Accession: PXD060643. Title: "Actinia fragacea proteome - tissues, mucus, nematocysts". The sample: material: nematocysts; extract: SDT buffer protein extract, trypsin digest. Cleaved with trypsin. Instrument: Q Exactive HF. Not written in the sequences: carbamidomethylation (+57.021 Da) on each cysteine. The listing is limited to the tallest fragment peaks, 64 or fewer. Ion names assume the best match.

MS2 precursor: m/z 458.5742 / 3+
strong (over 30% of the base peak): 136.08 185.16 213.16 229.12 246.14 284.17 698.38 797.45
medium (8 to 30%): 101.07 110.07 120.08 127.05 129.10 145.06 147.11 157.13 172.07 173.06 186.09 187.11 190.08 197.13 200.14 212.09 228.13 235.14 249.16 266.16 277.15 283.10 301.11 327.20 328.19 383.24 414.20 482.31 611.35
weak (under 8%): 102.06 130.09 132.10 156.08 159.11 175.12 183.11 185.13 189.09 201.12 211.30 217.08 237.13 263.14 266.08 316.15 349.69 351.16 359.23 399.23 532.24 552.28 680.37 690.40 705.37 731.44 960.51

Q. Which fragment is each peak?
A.
- Imm-Q, 101.07
- Imm-E, 102.06
- Imm-H, 110.07
- y1-18, 129.10
- y1-17, 130.09
- Imm-Y, 136.08
- a2, 145.06
- y1, 147.11
- b2, 173.06
- y2-18, 266.16
- b3-18, 283.10
- y2, 284.17
- b3, 301.11
- internal VSE, 316.15
- internal EVV, 328.19
- y6(2+), 349.69
- y3, 383.24
- y7(2+), 399.23
- b4, 414.20
- y4, 482.31
- y5, 611.35
- y6-18, 680.37
- y6, 698.38
- y7, 797.45
- y8, 960.51

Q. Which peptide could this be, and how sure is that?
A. DGQLYVSEVVHK (prob. 99%)